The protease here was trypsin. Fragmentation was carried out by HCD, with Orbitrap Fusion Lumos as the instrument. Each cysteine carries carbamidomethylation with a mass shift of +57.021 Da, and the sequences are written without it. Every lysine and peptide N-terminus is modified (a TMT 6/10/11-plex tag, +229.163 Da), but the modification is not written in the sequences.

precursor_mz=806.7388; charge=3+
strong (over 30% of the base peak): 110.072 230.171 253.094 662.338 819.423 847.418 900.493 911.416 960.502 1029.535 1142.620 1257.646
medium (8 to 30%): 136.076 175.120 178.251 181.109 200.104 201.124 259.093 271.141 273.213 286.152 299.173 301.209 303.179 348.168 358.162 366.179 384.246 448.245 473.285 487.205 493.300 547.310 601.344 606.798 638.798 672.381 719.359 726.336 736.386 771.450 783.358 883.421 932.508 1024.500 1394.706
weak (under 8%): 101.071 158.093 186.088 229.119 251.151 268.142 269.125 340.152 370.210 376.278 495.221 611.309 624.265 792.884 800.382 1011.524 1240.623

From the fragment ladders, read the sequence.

The precursor ion at m/z 806.7388 carries charge 3+, so its neutral mass is 2417.195 Da.

Take water plus a proton (19.018) as the start and read the y series from the C-terminus:
y1 175.120: +156.102 = R
y2 303.179: +128.059 = Q
y4 473.285: +170.106 = a gap that fits A + V, or G + L/I (order open)
y5 601.344: +128.059 = Q
y6 672.381: +71.037 = A
y7 771.450: +99.069 = V
y8 900.493: +129.043 = E
y9 1029.535: +129.042 = E
y10 1142.620: +113.085 = L/I
y11 1257.646: +115.026 = D
y12 1394.706: +137.060 = H
Gap from the last y ion to MH+: 1023.50 = an unread stretch

b ladder (N-terminus first), start = proton (1.007):
b1 301.209: +300.202 = A with the terminal +229.16
b2 448.245: +147.036 = M(+15.99)
b3 611.309: +163.064 = Y
b4 726.336: +115.027 = D
b5 783.358: +57.022 = G
b6 911.416: +128.058 = Q
b7 1024.500: +113.084 = L/I

These steps get as far as AM[Oxidation]YDGQLHDLEEVAQ[170.106]QR, leaving the gaps open. L is written for L/I.

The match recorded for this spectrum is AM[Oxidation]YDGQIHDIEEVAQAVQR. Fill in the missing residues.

The gap of 170.106 is AV, calculated 170.106.
Whole peptide: calculated 2417.185 Da, measured 2417.195.

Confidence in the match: 0.99
Ion assignments: {"y1": 175.120, "y2": 303.179, "y4": 473.285, "y5": 601.344, "y6": 672.381, "y7": 771.450, "y8": 900.493, "y9": 1029.535, "y10": 1142.620, "y11": 1257.646, "y12": 1394.706, "b1": 301.209, "b2": 448.245, "b3": 611.309, "b4": 726.336, "b5": 783.358, "b6": 911.416, "b7": 1024.500, "b9++": 638.798, "y1-NH3": 158.093, "y2-NH3": 286.152, "y9-H2O": 1011.524, "y11-NH3": 1240.623, "b2-CH4SO": 384.246, "b3-CH4SO": 547.310, "b4-CH4SO": 662.338, "b5-CH4SO": 719.359, "b6-CH4SO": 847.418, "b7-CH4SO": 960.502, "a1": 273.213, "a6": 883.421, "GQ internal": 186.088, "AQ internal": 200.104, "DI-CO internal": 201.124, "DI internal": 229.119, "IH internal": 251.151, "HD internal": 253.094, "EE internal": 259.093, "AQA internal": 271.141, "GQI internal": 299.173, "DIE-H2O internal": 340.152, "DIE internal": 358.162, "IHD internal": 366.179, "VAQA internal": 370.210, "DIEE internal": 487.205, "HDIE internal": 495.221, "Q immonium": 101.071, "H immonium": 110.072, "Y immonium": 136.076, "tag ion": 230.171}